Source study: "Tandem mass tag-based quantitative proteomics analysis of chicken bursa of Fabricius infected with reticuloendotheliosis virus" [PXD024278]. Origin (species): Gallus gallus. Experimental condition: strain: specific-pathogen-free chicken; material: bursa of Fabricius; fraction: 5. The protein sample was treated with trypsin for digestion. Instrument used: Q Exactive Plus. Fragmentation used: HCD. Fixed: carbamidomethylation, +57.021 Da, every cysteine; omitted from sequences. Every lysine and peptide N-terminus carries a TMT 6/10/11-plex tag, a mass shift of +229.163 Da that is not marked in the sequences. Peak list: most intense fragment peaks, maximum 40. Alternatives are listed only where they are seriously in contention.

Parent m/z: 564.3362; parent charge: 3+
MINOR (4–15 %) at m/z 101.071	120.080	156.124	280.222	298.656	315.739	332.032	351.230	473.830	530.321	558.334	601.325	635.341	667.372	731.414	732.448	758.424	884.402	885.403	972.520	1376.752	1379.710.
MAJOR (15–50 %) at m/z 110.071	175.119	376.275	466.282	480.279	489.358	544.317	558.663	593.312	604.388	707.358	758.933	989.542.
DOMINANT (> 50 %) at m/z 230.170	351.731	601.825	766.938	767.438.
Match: KDQEQDLK
Posterior probability: 99%
Calculated mass: 1689.9870 Da
Error: -0.1 ppm
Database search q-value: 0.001
Protein match: Serine/threonine-protein phosphatase CPPED1 (CPPED1, A0A8V0ZCV8)
Protein positions: 143-150
Taxon: Gallus gallus
Matched peaks:
ion	m/z
b2++	351.731
b6++	601.825
whole tag	230.170
y2+	489.358
y1+	376.275
precursor-NH3+++	558.663
y3+	604.388
b5++	544.317
y6+	989.542
b6-NH3++	593.312
b4++	480.279
precursor-H2O+++	558.334
y4+	732.448
y6-NH3+	972.520
Q immonium	101.071